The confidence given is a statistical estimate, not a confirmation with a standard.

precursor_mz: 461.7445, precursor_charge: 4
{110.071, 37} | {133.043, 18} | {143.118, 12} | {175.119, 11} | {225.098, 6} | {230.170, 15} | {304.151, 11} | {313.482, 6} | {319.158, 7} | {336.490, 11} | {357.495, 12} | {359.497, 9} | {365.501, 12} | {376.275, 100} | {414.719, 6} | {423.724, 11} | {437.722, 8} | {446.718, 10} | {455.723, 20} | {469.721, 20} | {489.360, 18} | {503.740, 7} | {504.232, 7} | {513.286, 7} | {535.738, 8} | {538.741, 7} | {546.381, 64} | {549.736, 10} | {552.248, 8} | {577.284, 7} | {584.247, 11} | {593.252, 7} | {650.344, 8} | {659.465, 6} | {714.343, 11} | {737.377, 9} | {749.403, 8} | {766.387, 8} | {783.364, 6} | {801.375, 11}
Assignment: (tmt)-M(ox)AEHSHC(cam)SLGIK(tmt) (99%)
Bonds covered: 9 of 11; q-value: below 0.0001; Protein's organism: Mus musculus; Precursor neutral mass: 1842.949 Da; Order not shown by the fragments: M1-E3
Annotation:
{110.071, 37} H immonium | {133.043, 18} C(cam) immonium | {143.118, 12} ? | {175.119, 11} ? | {225.098, 6} internal HS | {230.170, 15} tag ion | {304.151, 11} ? | {313.482, 6} b6+++ | {319.158, 7} ? | {336.490, 11} ? | {357.495, 12} ? | {359.497, 9} ? | {365.501, 12} ? | {376.275, 100} y1+ | {414.719, 6} ? | {423.724, 11} ? | {437.722, 8} ? | {446.718, 10} ? | {455.723, 20} ? | {469.721, 20} b6++ | {489.360, 18} y2+ | {503.740, 7} ? | {504.232, 7} ? | {513.286, 7} y7-H2O++ | {535.738, 8} ? | {538.741, 7} ? | {546.381, 64} y3+ | {549.736, 10} b7++ | {552.248, 8} ? | {577.284, 7} b3+ | {584.247, 11} b8-H2O++ | {593.252, 7} b8++ | {650.344, 8} b4-CH4SO+ | {659.465, 6} y4+ | {714.343, 11} b4+ | {737.377, 9} b5-CH4SO+ | {749.403, 8} ? | {766.387, 8} ? | {783.364, 6} b5-H2O+ | {801.375, 11} b5+

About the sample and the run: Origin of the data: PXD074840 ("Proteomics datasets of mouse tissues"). The sample analysed here came from Mus musculus. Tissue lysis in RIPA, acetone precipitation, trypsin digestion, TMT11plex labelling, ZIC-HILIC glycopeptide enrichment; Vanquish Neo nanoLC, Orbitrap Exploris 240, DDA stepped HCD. Experimental condition: strain: C57BL/6N; sex: male and female mixed in TMT set. The sample was digested using trypsin. Data were collected with HCD fragmentation on Orbitrap Exploris 240.